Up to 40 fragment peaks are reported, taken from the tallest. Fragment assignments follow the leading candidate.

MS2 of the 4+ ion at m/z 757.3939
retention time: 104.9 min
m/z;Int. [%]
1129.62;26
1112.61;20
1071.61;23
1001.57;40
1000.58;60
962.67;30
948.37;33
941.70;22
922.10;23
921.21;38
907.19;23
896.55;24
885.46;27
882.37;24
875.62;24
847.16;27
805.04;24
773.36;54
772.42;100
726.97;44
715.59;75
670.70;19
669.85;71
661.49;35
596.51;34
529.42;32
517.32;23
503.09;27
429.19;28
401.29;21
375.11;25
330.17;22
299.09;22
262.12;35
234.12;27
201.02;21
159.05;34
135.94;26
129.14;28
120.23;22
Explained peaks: y3 +LLR = 401.29, y4 +Q = 529.42, y5 +W = 715.59, y6 +G = 772.42, y7 +I = 885.46, y8 +D = 1000.58, b2 +NF = 262.12, b3 +I = 375.11, b8 = 921.21, b15++ = 907.19, b18++ +TLD = 1071.61, a2 = 234.12, imm(F) = 120.23, imm(Y) = 135.94, imm(W) = 159.05, y6 isotope = 773.36, b8 isotope = 922.10, y8 isotope = 1001.57
Suggested sequence: NFITQGPYENRTVYETLDIGWQLLR (0.90)
Molecular formula: C138H208N36O41 | Calculated mass: 3025.5298 Da | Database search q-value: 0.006 | Protein: V-type proton ATPase subunit B, brain isoform (Atp6v1b2, P62814) | Position in protein: 461-485 | Observed mass: 3025.546 Da | Order not shown by the fragments: N1-F2, T4-Y8, E9-E15, T16-L17, L23-R25

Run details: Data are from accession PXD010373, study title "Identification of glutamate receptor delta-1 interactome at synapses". Sample organism: Mus musculus. Sample conditions: strain: Swiss; material: brain synaptic membrane fraction; time: postnatal day 15; extract: immunoprecipitation, on-bead tryptic digest. Proteins were digested with trypsin. Mass spectrometer: Orbitrap Fusion Lumos. Fragmentation method: HCD. Fragment m/z values are accurate only to about 0.5.